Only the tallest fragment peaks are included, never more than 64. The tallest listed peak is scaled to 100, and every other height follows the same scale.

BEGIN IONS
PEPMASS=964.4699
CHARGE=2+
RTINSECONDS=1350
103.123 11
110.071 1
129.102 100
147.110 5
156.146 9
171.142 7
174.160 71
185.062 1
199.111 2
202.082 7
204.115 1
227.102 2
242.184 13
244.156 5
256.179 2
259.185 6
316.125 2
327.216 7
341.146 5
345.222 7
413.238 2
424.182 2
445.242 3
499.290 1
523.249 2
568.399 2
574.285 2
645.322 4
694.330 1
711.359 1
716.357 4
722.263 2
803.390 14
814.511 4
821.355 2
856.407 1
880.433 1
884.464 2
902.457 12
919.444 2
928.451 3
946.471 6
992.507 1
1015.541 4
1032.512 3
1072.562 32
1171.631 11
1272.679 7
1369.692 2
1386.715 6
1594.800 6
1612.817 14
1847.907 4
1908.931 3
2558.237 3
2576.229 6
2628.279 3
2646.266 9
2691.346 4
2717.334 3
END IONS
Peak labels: 445.242 is y4; 574.285 is y5 +E; 645.322 is y6 +A; 716.357 is y7 +A; 803.390 is y8 +S; 902.457 is y9 +V; 1015.541 is y10 +L; 1072.562 is y11 +G; 1171.631 is y12 +V; 1272.679 is y13 +T; 1386.715 is y14 +N; 1612.817 is y16 +PE; 202.082 is b2 +NS; 316.125 is b3 +N; 129.102 is y1-H2O; 1369.692 is y14-NH3; 1594.800 is y16-H2O; 341.146 is internal-NPE
Match: NSNPENTVGLVSAAESNPK
Est. probability: 0.99
Modified residues: none; Calculated monoisotopic mass: 1926.9283 Da; Bond coverage: 13 of 18; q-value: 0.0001

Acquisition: Digestion of the proteins employed trypsin.